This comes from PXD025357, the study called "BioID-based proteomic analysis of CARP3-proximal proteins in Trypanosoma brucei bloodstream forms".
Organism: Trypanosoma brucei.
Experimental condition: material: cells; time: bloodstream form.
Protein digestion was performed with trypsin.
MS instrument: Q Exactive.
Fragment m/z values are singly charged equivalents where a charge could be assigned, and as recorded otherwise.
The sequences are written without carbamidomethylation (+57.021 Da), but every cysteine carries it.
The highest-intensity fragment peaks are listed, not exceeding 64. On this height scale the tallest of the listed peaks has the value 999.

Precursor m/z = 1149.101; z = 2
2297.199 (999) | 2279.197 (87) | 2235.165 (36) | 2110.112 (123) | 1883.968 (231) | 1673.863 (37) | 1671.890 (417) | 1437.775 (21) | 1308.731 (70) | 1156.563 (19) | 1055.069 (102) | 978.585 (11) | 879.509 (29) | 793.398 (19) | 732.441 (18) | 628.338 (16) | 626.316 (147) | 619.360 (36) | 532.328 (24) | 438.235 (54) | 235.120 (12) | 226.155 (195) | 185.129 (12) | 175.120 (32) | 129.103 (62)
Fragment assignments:
y1 175.120
int PK 226.155
int PH 235.120
int PKPD 438.235
y4 532.328
y5 619.360
b6 626.316
y6 732.441
y7 879.509
y8 978.585
y19^2+ 1055.069
y12 1308.731
y13 1437.775
y15 1671.890
y17 1883.968
parent 2297.199
Best match: TSPKPDPHEGSSVVFLSPIFR, 99%
Mods: none; Formula: C105H161N27O31; Theoretical neutral mass: 2296.1852 Da; Matched intensity: 85%; Bond coverage: 11 of 20; Measured neutral mass: 2296.187 Da